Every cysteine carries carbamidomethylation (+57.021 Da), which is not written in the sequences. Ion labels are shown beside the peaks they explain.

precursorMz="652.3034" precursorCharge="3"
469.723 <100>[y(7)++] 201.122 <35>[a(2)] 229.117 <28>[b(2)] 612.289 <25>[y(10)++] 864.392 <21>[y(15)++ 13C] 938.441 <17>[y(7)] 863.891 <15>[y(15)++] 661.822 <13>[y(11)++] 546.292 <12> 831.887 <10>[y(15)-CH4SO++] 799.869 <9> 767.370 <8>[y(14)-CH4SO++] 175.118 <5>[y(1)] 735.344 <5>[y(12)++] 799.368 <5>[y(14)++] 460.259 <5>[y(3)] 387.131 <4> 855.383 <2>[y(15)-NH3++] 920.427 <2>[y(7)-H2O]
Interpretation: VEEGAM[+15.9949]VGIDPEHDRER
Certainty: 99%
Modifications: oxidation on M6 | Molecular formula: C79H127N25O31S | Mass error: +1.7 ppm | Residues the ladder does not order: V1-E2, G4-A5, G8-D10, P11-D14, R15-E16

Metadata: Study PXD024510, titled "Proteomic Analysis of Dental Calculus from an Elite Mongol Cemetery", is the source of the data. Sample conditions: organism: Homo sapiens; material: dental calculus (archaeological); extract: SP3 protein extraction, trypsin digest. Proteolysis was carried out with trypsin. Spectrometer: Q Exactive.